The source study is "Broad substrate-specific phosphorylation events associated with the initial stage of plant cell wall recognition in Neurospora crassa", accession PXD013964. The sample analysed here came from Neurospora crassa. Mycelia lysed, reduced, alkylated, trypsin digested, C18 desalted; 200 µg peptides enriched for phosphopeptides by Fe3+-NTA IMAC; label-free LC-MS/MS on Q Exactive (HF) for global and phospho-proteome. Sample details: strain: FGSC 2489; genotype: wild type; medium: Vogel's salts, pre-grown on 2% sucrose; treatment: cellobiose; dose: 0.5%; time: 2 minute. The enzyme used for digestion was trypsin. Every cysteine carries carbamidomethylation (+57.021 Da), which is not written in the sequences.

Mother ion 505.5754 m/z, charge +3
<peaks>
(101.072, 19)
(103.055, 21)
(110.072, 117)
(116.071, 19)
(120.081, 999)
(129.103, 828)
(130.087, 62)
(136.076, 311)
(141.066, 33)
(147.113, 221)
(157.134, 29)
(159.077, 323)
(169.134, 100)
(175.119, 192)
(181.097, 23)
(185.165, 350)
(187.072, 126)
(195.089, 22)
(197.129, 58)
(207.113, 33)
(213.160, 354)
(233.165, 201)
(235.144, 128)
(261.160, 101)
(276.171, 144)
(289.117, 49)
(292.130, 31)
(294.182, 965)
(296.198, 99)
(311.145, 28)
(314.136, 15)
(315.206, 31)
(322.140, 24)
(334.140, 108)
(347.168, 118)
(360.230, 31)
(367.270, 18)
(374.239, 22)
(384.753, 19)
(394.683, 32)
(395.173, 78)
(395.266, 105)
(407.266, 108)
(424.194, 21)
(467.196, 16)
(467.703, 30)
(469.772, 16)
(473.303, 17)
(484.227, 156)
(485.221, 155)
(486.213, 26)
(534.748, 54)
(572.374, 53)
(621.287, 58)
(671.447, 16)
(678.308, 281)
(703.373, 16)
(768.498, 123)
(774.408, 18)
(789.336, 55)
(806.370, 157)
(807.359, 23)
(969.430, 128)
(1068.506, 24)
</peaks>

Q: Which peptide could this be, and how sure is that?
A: DAFIVYQGHHGDR
Confidence in the match: 99%

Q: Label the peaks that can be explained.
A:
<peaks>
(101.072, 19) Q immonium
(103.055, 21) ?
(110.072, 117) H immonium
(116.071, 19) ?
(120.081, 999) F immonium
(129.103, 828) ?
(130.087, 62) ?
(136.076, 311) Y immonium
(141.066, 33) ?
(147.113, 221) ?
(157.134, 29) ?
(159.077, 323) a2
(169.134, 100) ?
(175.119, 192) y1
(181.097, 23) ?
(185.165, 350) internal-IV-28
(187.072, 126) b2
(195.089, 22) internal-GH
(197.129, 58) ?
(207.113, 33) ?
(213.160, 354) internal-IV
(233.165, 201) internal-FI-28
(235.144, 128) ?
(261.160, 101) internal-FI
(276.171, 144) ?
(289.117, 49) ?
(292.130, 31) internal-YQ
(294.182, 965) ?
(296.198, 99) ?
(311.145, 28) y5(2+)
(314.136, 15) ?
(315.206, 31) ?
(322.140, 24) ?
(334.140, 108) b3
(347.168, 118) y3
(360.230, 31) internal-FIV
(367.270, 18) ?
(374.239, 22) ?
(384.753, 19) ?
(394.683, 32) y7-18(2+)
(395.173, 78) y7-17(2+)
(395.266, 105) ?
(407.266, 108) ?
(424.194, 21) ?
(467.196, 16) y4-17
(467.703, 30) ?
(469.772, 16) ?
(473.303, 17) ?
(484.227, 156) y4
(485.221, 155) y8(2+)
(486.213, 26) internal-YQGH
(534.748, 54) y9(2+)
(572.374, 53) ?
(621.287, 58) y5
(671.447, 16) ?
(678.308, 281) y6
(703.373, 16) ?
(768.498, 123) ?
(774.408, 18) ?
(789.336, 55) y7-17
(806.370, 157) y7
(807.359, 23) ?
(969.430, 128) y8
(1068.506, 24) y9
</peaks>